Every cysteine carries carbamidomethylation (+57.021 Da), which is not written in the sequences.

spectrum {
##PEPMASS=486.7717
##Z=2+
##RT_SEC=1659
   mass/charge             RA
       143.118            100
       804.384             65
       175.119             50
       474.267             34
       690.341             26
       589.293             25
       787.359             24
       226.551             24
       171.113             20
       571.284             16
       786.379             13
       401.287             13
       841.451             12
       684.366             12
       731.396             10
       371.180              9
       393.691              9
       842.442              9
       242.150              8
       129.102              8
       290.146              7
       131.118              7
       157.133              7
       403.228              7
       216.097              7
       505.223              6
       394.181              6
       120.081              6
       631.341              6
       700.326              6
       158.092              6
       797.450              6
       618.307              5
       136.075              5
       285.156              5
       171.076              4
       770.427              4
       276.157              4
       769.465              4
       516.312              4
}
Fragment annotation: 276.157 (y2); 505.223 (y4); 618.307 (y5); 731.396 (y6); 242.150 (b2); 129.102 (y1-18); 841.451 (y7-18)
Best candidate: IQIINDEK, strong
Mods: none; Formula: C42H73N11O15; Mass error: +0.1 ppm; Bonds covered: 4 of 7; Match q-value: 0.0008
Probable second peptide in the scan: GINTDALDR/2 at m/z 487.75, with 171.113 (b2); 175.119 (y1); 285.156 (b3); 290.146 (y2); 403.228 (y3); 474.267 (y4); 589.293 (y5); 690.341 (y6); 804.384 (y7)

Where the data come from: The sample material stems from Fomitopsis pinicola. Proteolysis: trypsin. The instrument in this experiment was Orbitrap Exploris 480.